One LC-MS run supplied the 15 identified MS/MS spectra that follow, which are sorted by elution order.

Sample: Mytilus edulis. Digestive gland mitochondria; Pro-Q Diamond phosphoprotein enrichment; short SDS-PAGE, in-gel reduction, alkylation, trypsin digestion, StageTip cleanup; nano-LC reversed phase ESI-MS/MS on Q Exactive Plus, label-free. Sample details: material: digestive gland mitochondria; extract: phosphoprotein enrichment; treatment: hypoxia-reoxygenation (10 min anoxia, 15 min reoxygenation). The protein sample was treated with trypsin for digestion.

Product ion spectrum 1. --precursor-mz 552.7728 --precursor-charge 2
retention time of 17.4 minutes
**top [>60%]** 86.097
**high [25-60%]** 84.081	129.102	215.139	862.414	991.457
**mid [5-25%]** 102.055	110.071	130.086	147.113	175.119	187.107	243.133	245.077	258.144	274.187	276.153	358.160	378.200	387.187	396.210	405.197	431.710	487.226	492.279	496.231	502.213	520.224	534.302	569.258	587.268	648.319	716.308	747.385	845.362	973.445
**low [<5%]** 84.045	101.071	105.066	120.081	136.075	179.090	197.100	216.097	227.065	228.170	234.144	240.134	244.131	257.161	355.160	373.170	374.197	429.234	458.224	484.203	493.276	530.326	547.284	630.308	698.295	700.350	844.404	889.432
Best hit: IEDVKDEEK
Confidence: 99%
Precursor error: -3.2 ppm
Protein match: NAD-dependent epimerase/dehydratase domain-containing protein (MEDL_32712, A0A8S3SEA7)
Measured neutral mass: 1103.531 Da
Identified fragments: 84.045 [Imm-E-H2O], 84.081 [Imm-K-NH3], 86.097 [Imm-L/I], 102.055 [Imm-E], 129.102 [y1-H2O], 130.086 [y1-NH3], 147.113 [y1], 215.139 [a2], 227.065 [int(ED-H2O)], 228.170 [int(VK)], 243.133 [b2], 245.077 [int(ED)], 258.144 [y2-H2O], 276.153 [y2], 355.160 [int(KDE-H2O)], 358.160 [b3], 373.170 [int(KDE)], 374.197 [y6 2+], 387.187 [y3-H2O], 405.197 [y3], 431.710 [y7 2+], 458.224 [int(DVKD)], 487.226 [y8-H2O 2+], 496.231 [y8 2+], 502.213 [y4-H2O], 520.224 [y4], 630.308 [y5-H2O], 648.319 [y5], 700.350 [b6], 747.385 [y6], 844.404 [y7-H2O], 862.414 [y7], 973.445 [y8-H2O], 991.457 [y8]

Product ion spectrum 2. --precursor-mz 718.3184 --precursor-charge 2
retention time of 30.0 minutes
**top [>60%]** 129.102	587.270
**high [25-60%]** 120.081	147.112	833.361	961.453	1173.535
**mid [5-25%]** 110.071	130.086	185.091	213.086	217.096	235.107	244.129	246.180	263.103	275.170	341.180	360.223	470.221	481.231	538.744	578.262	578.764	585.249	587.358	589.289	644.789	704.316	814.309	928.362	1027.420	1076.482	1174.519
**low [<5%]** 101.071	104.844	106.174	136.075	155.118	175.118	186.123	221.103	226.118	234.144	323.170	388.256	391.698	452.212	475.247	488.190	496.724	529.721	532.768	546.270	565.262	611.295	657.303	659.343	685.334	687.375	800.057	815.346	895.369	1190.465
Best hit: FDPDKEDNDNVK
Confidence: 99%
Precursor error: -2.8 ppm
Measured neutral mass: 1434.622 Da
Identified fragments: 120.081 [Imm-F], 129.102 [y1-H2O], 130.086 [y1-NH3], 147.112 [y1], 185.091 [int(DP-CO)], 213.086 [int(DP)], 235.107 [a2], 244.129 [int(DK)], 246.180 [y2], 263.103 [b2], 341.180 [int(PDK)], 360.223 [y3], 470.221 [int(PDKE)], 475.247 [y4], 481.231 [y8 2+], 538.744 [y9 2+], 578.262 [y10-H2O 2+], 585.249 [int(PDKED)], 587.270 [y10 2+], 589.289 [y5], 644.789 [y11 2+], 704.316 [y6], 815.346 [y7-H2O], 833.361 [y7], 961.453 [y8], 1076.482 [y9], 1173.535 [y10], 1190.465 [b10]

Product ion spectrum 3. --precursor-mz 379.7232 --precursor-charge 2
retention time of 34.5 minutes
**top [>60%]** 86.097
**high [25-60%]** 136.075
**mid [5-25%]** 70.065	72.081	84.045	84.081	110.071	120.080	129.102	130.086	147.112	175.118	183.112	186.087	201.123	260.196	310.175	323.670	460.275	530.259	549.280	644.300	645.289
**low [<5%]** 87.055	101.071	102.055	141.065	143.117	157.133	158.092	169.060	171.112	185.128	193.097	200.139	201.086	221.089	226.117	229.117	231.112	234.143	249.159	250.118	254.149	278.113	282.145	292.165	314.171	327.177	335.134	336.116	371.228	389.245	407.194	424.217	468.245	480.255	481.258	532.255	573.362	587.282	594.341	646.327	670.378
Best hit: ANIAELK
Confidence: 99%
Precursor error: -2.0 ppm
Measured neutral mass: 757.432 Da
Identified fragments: 84.045 [Imm-E-H2O], 84.081 [Imm-K-NH3], 86.097 [Imm-L/I], 87.055 [Imm-N], 102.055 [Imm-E], 129.102 [y1-H2O], 130.086 [y1-NH3], 147.112 [y1], 158.092 [a2], 169.060 [b2-NH3], 186.087 [b2], 260.196 [y2], 282.145 [b3-NH3], 314.171 [int(IAE)], 371.228 [y3-H2O], 460.275 [y4], 573.362 [y5], 670.378 [y6-NH3]

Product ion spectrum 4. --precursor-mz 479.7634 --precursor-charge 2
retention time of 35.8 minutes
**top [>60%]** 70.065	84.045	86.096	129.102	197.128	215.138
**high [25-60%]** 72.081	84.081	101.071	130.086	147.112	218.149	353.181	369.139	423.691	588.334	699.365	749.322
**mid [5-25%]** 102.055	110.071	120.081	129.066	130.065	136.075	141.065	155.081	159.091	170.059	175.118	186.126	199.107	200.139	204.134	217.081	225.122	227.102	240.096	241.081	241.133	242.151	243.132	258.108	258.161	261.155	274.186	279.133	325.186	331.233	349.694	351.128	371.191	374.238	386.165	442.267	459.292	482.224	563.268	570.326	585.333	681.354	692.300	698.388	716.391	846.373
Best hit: ELQEQLAK
Confidence: 99%
Precursor error: -0.9 ppm
Measured neutral mass: 957.512 Da
Identified fragments: 84.045 [Imm-E-H2O], 84.081 [Imm-K-NH3], 86.096 [Imm-L/I], 101.071 [Imm-Q], 102.055 [a1], 129.102 [y1-H2O], 130.086 [y1-NH3], 147.112 [y1], 200.139 [y2-H2O], 215.138 [a2], 218.149 [y2], 225.122 [b2-H2O], 243.132 [b2], 331.233 [y3], 349.694 [y6-H2O 2+], 353.181 [b3-H2O], 371.191 [b3], 386.165 [int(QEQ)], 442.267 [y4-NH3], 459.292 [y4], 482.224 [b4-H2O], 570.326 [y5-H2O], 588.334 [y5], 699.365 [y6-NH3], 716.391 [y6]

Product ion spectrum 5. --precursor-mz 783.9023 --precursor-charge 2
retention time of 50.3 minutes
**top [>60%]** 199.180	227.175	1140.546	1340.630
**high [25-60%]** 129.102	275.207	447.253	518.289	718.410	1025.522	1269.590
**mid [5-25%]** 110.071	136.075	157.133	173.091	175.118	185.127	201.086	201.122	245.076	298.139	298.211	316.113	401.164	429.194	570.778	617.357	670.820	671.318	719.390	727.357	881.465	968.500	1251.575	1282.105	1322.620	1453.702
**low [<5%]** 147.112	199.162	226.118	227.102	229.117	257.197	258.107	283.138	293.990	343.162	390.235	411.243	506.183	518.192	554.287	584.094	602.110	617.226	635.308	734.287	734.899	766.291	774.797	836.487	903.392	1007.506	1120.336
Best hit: ILAEDGSYTVAGDKK
Confidence: 99%
Precursor error: -2.3 ppm
Measured neutral mass: 1565.790 Da
Identified fragments: 129.102 [y1-H2O], 136.075 [Imm-Y], 147.112 [y1], 157.133 [int(LA-CO)], 173.091 [int(AE-CO)], 185.127 [int(LA)], 199.180 [a2], 201.086 [int(AE)], 201.122 [int(TV)], 227.175 [b2], 245.076 [int(ED)], 257.197 [y2-H2O], 275.207 [y2], 298.211 [b3], 316.113 [int(AED)], 343.162 [int(VAGD)], 390.235 [y3], 429.194 [int(LAED)], 447.253 [y4], 518.289 [y5], 570.778 [y11 2+], 617.357 [y6], 635.308 [y12 2+], 670.820 [y13 2+], 671.318 [y13 2+ isotope], 718.410 [y7], 727.357 [y14 2+], 881.465 [y8], 968.500 [y9], 1007.506 [y10-H2O], 1025.522 [y10], 1140.546 [y11], 1251.575 [y12-H2O], 1269.590 [y12], 1322.620 [y13-H2O], 1340.630 [y13], 1453.702 [y14]

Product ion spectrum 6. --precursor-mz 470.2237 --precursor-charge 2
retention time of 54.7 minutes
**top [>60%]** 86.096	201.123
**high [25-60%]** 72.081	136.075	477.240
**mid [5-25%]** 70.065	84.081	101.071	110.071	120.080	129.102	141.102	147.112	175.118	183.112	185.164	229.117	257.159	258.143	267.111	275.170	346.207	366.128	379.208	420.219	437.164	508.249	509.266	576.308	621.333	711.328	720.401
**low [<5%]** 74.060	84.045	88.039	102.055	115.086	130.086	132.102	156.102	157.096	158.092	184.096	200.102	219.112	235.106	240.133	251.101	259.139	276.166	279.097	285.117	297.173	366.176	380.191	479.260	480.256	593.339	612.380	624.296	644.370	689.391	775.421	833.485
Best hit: DLSDYAQK
Confidence: 99%
Precursor error: -1.8 ppm
Measured neutral mass: 938.433 Da
Identified fragments: 84.045 [Imm-Q-NH3], 84.081 [Imm-K-NH3], 86.096 [Imm-L/I], 88.039 [a1], 101.071 [Imm-Q], 129.102 [y1-H2O], 130.086 [y1-NH3], 136.075 [Imm-Y], 147.112 [y1], 200.102 [int(AQ)], 201.123 [a2], 229.117 [b2], 235.106 [int(YA)], 251.101 [int(DY-CO)], 257.159 [y2-H2O], 258.143 [y2-NH3], 275.170 [y2], 279.097 [int(DY)], 346.207 [y3], 366.128 [int(SDY)], 437.164 [int(SDYA)], 509.266 [y4], 624.296 [y5], 711.328 [y6]
Further peaks fit a co-eluting peptide: AAVHEIVLVGGSTR [z=3] - 175.118 [y1], 276.166 [y2], 379.208 [b4], 420.219 [y4], 477.240 [y5], 508.249 [b5], 576.308 [y6], 621.333 [b6], 689.391 [y7], 720.401 [b7], 833.485 [b8]

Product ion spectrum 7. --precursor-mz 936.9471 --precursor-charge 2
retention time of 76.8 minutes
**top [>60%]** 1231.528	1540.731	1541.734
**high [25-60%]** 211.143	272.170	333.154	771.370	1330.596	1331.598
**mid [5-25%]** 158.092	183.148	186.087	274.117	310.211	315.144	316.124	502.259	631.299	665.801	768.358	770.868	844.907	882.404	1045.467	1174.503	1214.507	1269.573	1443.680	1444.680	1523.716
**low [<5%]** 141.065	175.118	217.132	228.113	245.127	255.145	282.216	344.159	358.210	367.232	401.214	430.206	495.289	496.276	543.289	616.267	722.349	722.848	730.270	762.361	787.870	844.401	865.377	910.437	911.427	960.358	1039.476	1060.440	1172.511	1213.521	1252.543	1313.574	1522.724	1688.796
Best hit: NAFPLVGEYNHETEPR
Confidence: 99%
Precursor error: -0.3 ppm
Protein match: Protein disulfide-isomerase (MEDL_18638, A0A8S3RB33)
Measured neutral mass: 1871.880 Da
Identified fragments: 158.092 [a2], 175.118 [y1], 183.148 [int(PL-CO)], 186.087 [b2], 211.143 [int(PL)], 217.132 [int(FP-CO)], 245.127 [int(FP)], 255.145 [y2-NH3], 272.170 [y2], 310.211 [int(PLV)], 315.144 [b3-H2O], 316.124 [b3-NH3], 333.154 [b3], 358.210 [int(FPL)], 367.232 [int(PLVG)], 401.214 [y3], 430.206 [b4], 496.276 [int(PLVGE)], 502.259 [y4], 543.289 [b5], 616.267 [y10 2+], 631.299 [y5], 665.801 [y11 2+], 722.349 [y12 2+], 722.848 [y12 2+ isotope], 762.361 [y13-NH3 2+], 768.358 [y6], 770.868 [y13 2+], 771.370 [y13 2+ isotope], 844.401 [y14 2+], 844.907 [y14 2+ isotope], 865.377 [y7-NH3], 882.404 [y7], 1045.467 [y8], 1174.503 [y9], 1213.521 [y10-H2O], 1214.507 [y10-NH3], 1231.528 [y10], 1313.574 [y11-NH3], 1330.596 [y11], 1331.598 [y11 isotope], 1443.680 [y12], 1444.680 [y12 isotope], 1522.724 [y13-H2O], 1523.716 [y13-NH3], 1540.731 [y13], 1541.734 [y13 isotope]

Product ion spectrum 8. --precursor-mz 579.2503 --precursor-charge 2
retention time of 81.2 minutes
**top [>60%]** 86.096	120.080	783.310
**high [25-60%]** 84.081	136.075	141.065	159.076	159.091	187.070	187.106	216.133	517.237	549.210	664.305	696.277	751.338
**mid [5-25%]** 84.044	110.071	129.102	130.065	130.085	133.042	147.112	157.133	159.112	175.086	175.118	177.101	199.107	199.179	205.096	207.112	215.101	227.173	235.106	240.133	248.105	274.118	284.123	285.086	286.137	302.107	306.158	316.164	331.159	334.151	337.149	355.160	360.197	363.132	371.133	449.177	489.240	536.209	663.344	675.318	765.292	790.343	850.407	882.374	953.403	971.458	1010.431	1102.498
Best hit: FGYDWEANR
Confidence: 90%
Precursor error: -6.7 ppm
Measured neutral mass: 1156.486 Da
Identified fragments: 84.044 [Imm-E-H2O], 120.080 [Imm-F], 136.075 [Imm-Y], 159.091 [Imm-W], 175.118 [y1], 177.101 [a2], 205.096 [b2], 360.197 [y3], 489.240 [y4], 675.318 [y5], 790.343 [y6], 953.403 [y7], 1010.431 [y8]

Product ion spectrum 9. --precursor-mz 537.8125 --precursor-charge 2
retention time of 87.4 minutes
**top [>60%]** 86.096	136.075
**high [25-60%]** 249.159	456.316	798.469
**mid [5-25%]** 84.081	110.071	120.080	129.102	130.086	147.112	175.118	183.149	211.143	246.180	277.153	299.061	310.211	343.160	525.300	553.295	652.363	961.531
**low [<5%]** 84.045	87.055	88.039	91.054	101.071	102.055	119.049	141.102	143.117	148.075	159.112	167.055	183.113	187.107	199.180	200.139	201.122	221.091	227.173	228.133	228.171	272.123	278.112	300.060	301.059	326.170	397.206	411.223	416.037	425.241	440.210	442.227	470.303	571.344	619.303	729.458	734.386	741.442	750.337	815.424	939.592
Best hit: LYGGLDPLVK
Confidence: 99%
Precursor error: -1.5 ppm
Protein match: ARMC4 (MEDL_50795, A0A8S3U6V1)
Measured neutral mass: 1073.610 Da
Identified fragments: 84.081 [Imm-K-NH3], 86.096 [Imm-L/I], 88.039 [Imm-D], 129.102 [y1-H2O], 130.086 [y1-NH3], 136.075 [Imm-Y], 147.112 [y1], 183.149 [int(PL-CO)], 211.143 [int(PL)], 221.091 [int(YG)], 228.133 [int(GGL)], 228.171 [y2-H2O], 246.180 [y2], 249.159 [a2], 277.153 [b2], 278.112 [int(YGG)], 310.211 [int(PLV)], 326.170 [int(LDP)], 343.160 [int(GGLD)], 456.316 [y4], 571.344 [y5], 619.303 [b6], 741.442 [y7], 798.469 [y8], 961.531 [y9]

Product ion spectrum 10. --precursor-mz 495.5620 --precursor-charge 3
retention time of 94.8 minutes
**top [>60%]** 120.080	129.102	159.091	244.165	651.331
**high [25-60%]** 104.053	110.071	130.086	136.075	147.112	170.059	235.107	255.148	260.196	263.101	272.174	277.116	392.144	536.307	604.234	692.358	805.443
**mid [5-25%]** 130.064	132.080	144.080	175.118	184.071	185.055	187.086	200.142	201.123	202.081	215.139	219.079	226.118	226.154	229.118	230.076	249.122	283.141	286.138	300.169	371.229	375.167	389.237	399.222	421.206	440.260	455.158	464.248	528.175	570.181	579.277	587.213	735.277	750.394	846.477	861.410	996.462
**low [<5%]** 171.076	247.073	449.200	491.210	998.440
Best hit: NDMKDMVDFEIK
Confidence: 99%
Precursor error: -3.0 ppm
Protein match: MMEL1 (MEDL_17309, A0A8S3R7I6)
Measured neutral mass: 1483.664 Da
Identified fragments: 104.053 [Imm-M], 120.080 [Imm-F], 129.102 [y1-H2O], 130.086 [y1-NH3], 147.112 [y1], 202.081 [a2], 230.076 [b2], 260.196 [y2], 371.229 [y3-H2O], 375.167 [int(DMK)], 389.237 [y3], 392.144 [int(DFE)], 491.210 [int(VDFE)], 536.307 [y4], 587.213 [b5-NH3], 604.234 [b5], 651.331 [y5], 735.277 [b6], 750.394 [y6], 996.462 [y8]

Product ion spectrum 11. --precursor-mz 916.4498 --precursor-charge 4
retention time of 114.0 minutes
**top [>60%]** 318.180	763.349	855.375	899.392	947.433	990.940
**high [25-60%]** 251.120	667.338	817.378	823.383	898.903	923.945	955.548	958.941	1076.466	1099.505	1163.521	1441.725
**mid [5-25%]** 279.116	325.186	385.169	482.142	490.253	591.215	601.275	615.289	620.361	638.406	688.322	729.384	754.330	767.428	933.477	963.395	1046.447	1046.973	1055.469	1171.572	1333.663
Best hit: LGFLPVQTVLEGDALESPSPSPQHSISSQDM[Oxidation]HSR
Confidence: 90%
Precursor error: +0.5 ppm
Protein match: Dystrophin, isoforms A/C/F/G/H,Dystrophin-related protein 2,Utrophin,Dystrophin,Dystrophin, isoform E,Dystrophin, isoform B,Dystrophin, isoform D (MEDL_12106, A0A8S3QP07)
Measured neutral mass: 3661.770 Da
Identified fragments: 318.180 [b3], 325.186 [int(PVQ)], 754.330 [y13-H2O 2+], 763.349 [y13 2+], 823.383 [y15-CH4SO 2+], 855.375 [y15 2+], 898.903 [y16 2+], 899.392 [y8-CH4SO], 947.433 [y17 2+], 955.548 [b9], 958.941 [y18-CH4SO 2+], 963.395 [y8], 990.940 [y18 2+], 1046.447 [y19-H2O 2+], 1046.973 [y19-NH3 2+], 1055.469 [y19 2+], 1076.466 [y9], 1163.521 [y10]

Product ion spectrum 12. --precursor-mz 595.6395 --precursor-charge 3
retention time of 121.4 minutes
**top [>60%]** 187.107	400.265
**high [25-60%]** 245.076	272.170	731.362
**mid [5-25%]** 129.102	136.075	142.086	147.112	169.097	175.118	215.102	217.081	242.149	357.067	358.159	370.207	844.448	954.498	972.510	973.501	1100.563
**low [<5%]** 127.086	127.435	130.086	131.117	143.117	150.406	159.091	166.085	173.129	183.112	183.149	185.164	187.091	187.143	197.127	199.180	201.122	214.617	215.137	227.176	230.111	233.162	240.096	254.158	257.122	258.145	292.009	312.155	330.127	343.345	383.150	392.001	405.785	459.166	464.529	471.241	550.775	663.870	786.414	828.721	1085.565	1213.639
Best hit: DVDEILQQLSEDPRK
Confidence: 99%
Precursor error: +0.8 ppm
Protein match: Sperm-associated antigen 17 (MEDL_44394, A0A8S3TS66)
Measured neutral mass: 1783.897 Da
Identified fragments: 129.102 [y1-H2O], 130.086 [y1-NH3], 147.112 [y1], 173.129 [int(LS-CO)], 183.112 [int(LS-H2O)], 187.107 [a2], 199.180 [int(IL-CO)], 201.122 [int(LS)], 215.102 [b2], 217.081 [int(SE)], 227.176 [int(IL)], 242.149 [int(LQ)], 245.076 [int(DE)], 254.158 [int(PR)], 257.122 [int(QQ)], 330.127 [b3], 358.159 [int(DEI)], 370.207 [int(LQQ)], 400.265 [y3], 459.166 [b4], 471.241 [int(DEIL)], 663.870 [y11 2+], 731.362 [y6], 844.448 [y7], 954.498 [y8-H2O], 972.510 [y8], 1100.563 [y9], 1213.639 [y10]

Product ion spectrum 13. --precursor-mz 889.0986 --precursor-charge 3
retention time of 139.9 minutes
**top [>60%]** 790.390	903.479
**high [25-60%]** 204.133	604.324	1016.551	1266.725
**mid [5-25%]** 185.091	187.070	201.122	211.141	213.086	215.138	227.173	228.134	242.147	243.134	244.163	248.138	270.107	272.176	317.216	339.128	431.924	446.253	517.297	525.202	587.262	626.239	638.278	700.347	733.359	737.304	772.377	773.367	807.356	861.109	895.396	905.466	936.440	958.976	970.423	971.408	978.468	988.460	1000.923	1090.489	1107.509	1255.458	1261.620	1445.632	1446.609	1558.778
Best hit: QFVNGPESFTPDGSWILGESAEIGK
Confidence: 90%
Precursor error: +1.2 ppm
Protein match: PDPR (MEDL_41293, A0A8S3T426)
Measured neutral mass: 2664.274 Da
Identified fragments: 185.091 [int(PD-CO)], 187.070 [int(GE)], 204.133 [y2], 213.086 [int(PD)], 215.138 [int(EI-CO)], 227.173 [int(IL)], 243.134 [int(EI)], 248.138 [a2], 270.107 [int(PDG)], 317.216 [y3], 446.253 [y4], 517.297 [y5], 604.324 [y6], 733.359 [y7], 772.377 [b7], 773.367 [y8-NH3], 790.390 [y8], 903.479 [y9], 988.460 [b9-H2O], 1016.551 [y10], 1090.489 [b10-NH3], 1107.509 [b10], 1445.632 [b14-H2O], 1446.609 [b14-NH3], 1558.778 [y15]

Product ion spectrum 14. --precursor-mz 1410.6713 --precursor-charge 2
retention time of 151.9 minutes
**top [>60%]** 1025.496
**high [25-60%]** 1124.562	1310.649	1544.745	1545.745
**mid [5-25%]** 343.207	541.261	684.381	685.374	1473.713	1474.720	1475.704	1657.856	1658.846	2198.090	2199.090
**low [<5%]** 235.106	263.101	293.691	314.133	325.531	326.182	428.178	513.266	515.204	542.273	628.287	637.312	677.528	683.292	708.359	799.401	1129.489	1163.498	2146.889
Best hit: DFSWSPTDNLIAYWVPEDQNVPAR
Confidence: 90%
Precursor error: +3.2 ppm
Measured neutral mass: 2819.328 Da
Identified fragments: 235.106 [a2], 263.101 [b2], 314.133 [int(PTD)], 326.182 [y3-NH3], 343.207 [y3], 428.178 [int(PTDN)], 541.261 [int(PTDNL)], 684.381 [y6], 799.401 [y7], 1025.496 [y9], 1124.562 [y10], 1163.498 [b10], 1310.649 [y11], 1473.713 [y12], 1474.720 [y12 isotope], 1544.745 [y13], 1545.745 [y13 isotope], 1657.856 [y14], 1658.846 [y14 isotope], 2198.090 [y19], 2199.090 [y19 isotope]

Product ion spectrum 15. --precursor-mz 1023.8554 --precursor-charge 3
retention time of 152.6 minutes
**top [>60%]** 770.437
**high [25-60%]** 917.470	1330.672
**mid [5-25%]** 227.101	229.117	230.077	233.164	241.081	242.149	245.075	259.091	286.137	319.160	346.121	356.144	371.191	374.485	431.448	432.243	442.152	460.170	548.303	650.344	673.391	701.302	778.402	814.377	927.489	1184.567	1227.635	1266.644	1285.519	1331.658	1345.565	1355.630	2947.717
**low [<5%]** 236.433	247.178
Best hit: DNETLQLIQEIQNSIGDLQM[Oxidation]PPNTTLK
Confidence: 90%
Precursor error: +3.5 ppm
Protein match: VAV (MEDL_67046, A0A8S3VDH0)
Measured neutral mass: 3068.544 Da
Identified fragments: 229.117 [int(DL)], 230.077 [b2], 242.149 [int(LQ)], 371.191 [int(IQE)], 442.152 [b4-H2O], 460.170 [b4], 673.391 [y6], 701.302 [b6], 770.437 [y7], 917.470 [y8], 927.489 [b8], 1184.567 [b10], 1330.672 [y12]